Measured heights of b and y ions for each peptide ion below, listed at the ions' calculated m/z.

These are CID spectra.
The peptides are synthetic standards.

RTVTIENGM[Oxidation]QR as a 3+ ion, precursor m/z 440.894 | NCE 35
(152.092 6) y2^2
(175.119 143) y1
(179.116 2) b3^2
(225.610 31) y3^2
(229.640 37) b4^2
(254.121 80) y4^2
(258.156 30) b2
(286.182 186) b5^2
(303.178 212) y2
(311.142 656) y5^2
(350.703 768) b6^2
(357.224 125) b3
(375.664 436) y6^2
(407.725 302) b7^2
(432.206 204) y7^2
(450.213 96) y3
(458.272 619) b4
(482.729 30) y8^2
(507.234 521) y4
(509.753 129) b9^2
(532.264 26) y9^2
(571.356 999) b5
(573.782 99) b10^2
(621.277 748) y5
(700.399 347) b6
(750.320 142) y6
(814.442 28) b7
(871.463 6) b8

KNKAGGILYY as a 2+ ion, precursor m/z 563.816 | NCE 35
(182.081 134) y1
(243.145 45) b2
(250.153 22) b5^2
(335.206 38) b7^2
(345.145 582) y2
(371.240 89) b3
(391.748 72) b8^2
(442.277 61) b4
(458.229 63) y3
(473.279 999) b9^2
(499.299 50) b5
(556.320 25) b6
(571.313 4) y4
(628.334 12) y5
(669.404 320) b7
(685.356 35) y6
(756.393 65) y7
(782.488 962) b8
(884.488 91) y8
(945.552 216) b9
(998.531 390) y9

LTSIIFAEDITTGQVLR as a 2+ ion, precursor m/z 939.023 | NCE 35
(288.203 74) y2
(302.171 9) b3
(387.271 221) y3
(415.255 64) b4
(444.269 19) y8^2
(501.783 16) y9^2
(515.330 272) y4
(528.339 112) b5
(566.304 2) y10^2
(572.352 763) y5
(673.399 696) y6
(675.357 111) y12^2
(675.408 111) b6
(731.899 6) y13^2
(746.445 77) b7
(774.447 999) y7
(788.441 16) y14^2
(831.957 18) y15^2
(875.487 81) b8
(882.481 13) y16^2
(887.531 302) y8
(990.514 194) b9
(1002.558 525) y9
(1103.598 230) b10
(1131.600 604) y10
(1202.638 594) y11
(1204.646 238) b11
(1305.694 170) b12
(1349.706 699) y12
(1362.715 65) b13
(1462.790 199) y13
(1490.774 128) b14
(1575.874 11) y14
(1589.842 101) b15
(1662.906 10) y15
(1702.926 101) b16

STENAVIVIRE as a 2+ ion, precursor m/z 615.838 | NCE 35
(189.087 11) b2
(304.162 534) y2
(315.203 7) y5^2
(318.130 11) b3
(364.737 1) y6^2
(400.255 4) y7^2
(417.246 462) y3
(432.173 32) b4
(457.277 6) y8^2
(503.210 254) b5
(516.314 737) y4
(521.798 112) y9^2
(542.311 751) b10^2
(572.322 9) y10^2
(602.278 176) b6
(629.398 999) y5
(715.362 281) b7
(728.466 605) y6
(799.504 113) y7
(814.430 236) b8
(913.547 136) y8
(927.515 372) b9
(1042.589 69) y9
(1083.616 85) b10
(1143.637 1) y10

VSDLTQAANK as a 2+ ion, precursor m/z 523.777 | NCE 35
(147.113 1) y1
(187.108 163) b2
(261.156 232) y2
(266.148 1) y5^2
(302.135 290) b3
(332.193 183) y3
(373.214 11) y7^2
(403.230 305) y4
(415.219 303) b4
(430.727 51) y8^2
(474.243 78) y9^2
(516.266 96) b5
(531.289 209) y5
(632.336 999) y6
(644.325 155) b6
(715.362 131) b7
(745.420 266) y7
(786.399 224) b8
(860.447 762) y8
(900.442 90) b9
(947.479 252) y9

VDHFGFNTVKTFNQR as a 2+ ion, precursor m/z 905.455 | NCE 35
(303.178 6) y2
(352.162 77) b3
(409.185 4) b7^2
(417.220 49) y3
(459.709 3) b8^2
(497.277 2) y8^2
(499.230 31) b4
(509.243 2) b9^2
(554.299 5) y9^2
(556.251 29) b5
(564.289 85) y4
(573.291 8) b10^2
(627.833 7) y10^2
(656.344 37) y11^2
(665.337 161) y5
(703.320 70) b6
(729.878 117) y12^2
(754.370 3) b13^2
(793.432 173) y6
(798.408 999) y13^2
(817.363 53) b7
(818.399 39) b14^2
(855.921 16) y14^2
(892.500 47) y7
(918.410 19) b8
(993.548 53) y8
(1017.479 75) b9
(1107.591 103) y9
(1145.574 45) b10
(1246.621 8) b11
(1254.659 36) y10
(1311.680 195) y11
(1393.690 40) b12
(1458.749 49) y12
(1507.733 2) b13
(1635.791 11) b14
(1710.835 1) y14

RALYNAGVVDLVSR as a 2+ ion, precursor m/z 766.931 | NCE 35
(228.146 4) b2
(262.151 12) y2
(341.230 7) b3
(361.219 14) y3
(373.701 4) b7^2
(394.237 3) y7^2
(423.235 24) b8^2
(458.267 4) y9^2
(472.769 7) b9^2
(474.303 769) y4
(504.293 21) b4
(515.288 2) y10^2
(530.283 13) b10^2
(586.825 10) b11^2
(589.330 24) y5
(618.336 36) b5
(636.359 8) b12^2
(653.362 2) y12^2
(688.399 32) y6
(689.373 31) b6
(746.394 85) b7
(787.467 11) y7
(844.489 55) y8
(845.463 82) b8
(915.526 53) y9
(944.531 64) b9
(1029.569 32) y10
(1059.558 999) b10
(1172.642 63) b11
(1192.632 29) y11
(1271.711 75) b12
(1305.716 38) y12
(1358.743 53) b13
(1376.753 75) y13

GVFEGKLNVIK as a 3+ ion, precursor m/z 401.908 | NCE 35
(147.113 7) y1
(157.097 165) b2
(237.158 2) y4^2
(260.197 9) y2
(293.700 6) y5^2
(304.166 32) b3
(357.747 8) y6^2
(359.265 7) y3
(386.258 158) y7^2
(423.229 13) b8^2
(433.208 25) b4
(450.779 145) y8^2
(472.764 14) b9^2
(473.308 14) y4
(490.230 1) b5
(524.313 999) y9^2
(529.306 7) b10^2
(573.848 10) y10^2
(586.392 3) y5
(618.325 2) b6
(714.487 1) y6
(731.409 1) b7
(771.509 3) y7
(845.452 1) b8
(900.551 1) y8
(944.520 1) b9

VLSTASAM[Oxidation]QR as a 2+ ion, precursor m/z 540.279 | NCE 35
(175.119 23) y1
(213.160 267) b2
(300.192 108) b3
(303.178 91) y2
(304.645 1) y5^2
(340.163 31) y6^2
(390.687 31) y7^2
(401.239 42) b4
(434.203 334) y8^2
(450.213 170) y3
(472.277 334) b5
(490.745 96) y9^2
(521.250 235) y4
(559.309 38) b6
(608.282 822) y5
(630.346 47) b7
(679.319 303) y6
(777.381 36) b8
(780.367 219) y7
(867.399 999) y8
(905.440 35) b9
(980.483 8) y9